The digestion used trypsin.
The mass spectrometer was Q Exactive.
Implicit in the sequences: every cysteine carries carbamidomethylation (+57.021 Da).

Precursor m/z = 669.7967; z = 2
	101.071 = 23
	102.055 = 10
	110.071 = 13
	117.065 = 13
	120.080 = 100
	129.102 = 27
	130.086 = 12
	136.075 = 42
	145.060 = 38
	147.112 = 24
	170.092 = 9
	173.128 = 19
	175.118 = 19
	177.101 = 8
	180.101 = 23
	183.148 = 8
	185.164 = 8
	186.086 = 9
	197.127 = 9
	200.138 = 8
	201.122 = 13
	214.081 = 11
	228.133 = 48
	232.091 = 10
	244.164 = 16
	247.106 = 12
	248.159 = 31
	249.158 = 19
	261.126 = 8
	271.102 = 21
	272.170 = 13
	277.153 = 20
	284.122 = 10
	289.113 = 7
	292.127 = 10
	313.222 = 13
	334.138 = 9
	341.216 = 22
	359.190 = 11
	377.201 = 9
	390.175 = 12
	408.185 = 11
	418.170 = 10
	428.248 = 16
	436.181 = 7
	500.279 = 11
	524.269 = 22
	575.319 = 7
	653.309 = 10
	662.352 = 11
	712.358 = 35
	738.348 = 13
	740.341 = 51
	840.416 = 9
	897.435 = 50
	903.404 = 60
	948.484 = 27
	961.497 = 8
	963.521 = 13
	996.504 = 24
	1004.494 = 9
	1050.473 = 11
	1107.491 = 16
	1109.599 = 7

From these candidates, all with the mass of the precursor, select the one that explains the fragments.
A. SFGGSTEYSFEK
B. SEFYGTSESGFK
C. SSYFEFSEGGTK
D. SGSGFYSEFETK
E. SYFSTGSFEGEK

Answer: D

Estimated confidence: 99%
Assignments: 102.055 is immonium E | 117.065 is a2 | 120.080 is immonium F | 129.102 is y1-H2O | 130.086 is y1-NH3 | 136.075 is immonium Y | 145.060 is b2 | 147.112 is y1 | 214.081 is b3-H2O | 232.091 is b3 | 248.159 is y2 | 271.102 is b4-H2O | 289.113 is b4 | 292.127 is int(SGF) | 359.190 is y3-H2O | 377.201 is y3 | 408.185 is a5 | 418.170 is b5-H2O | 436.181 is b5 | 524.269 is y4 | 653.309 is y5 | 740.341 is y6 | 903.404 is y7 | 1050.473 is y8 | 1107.491 is y9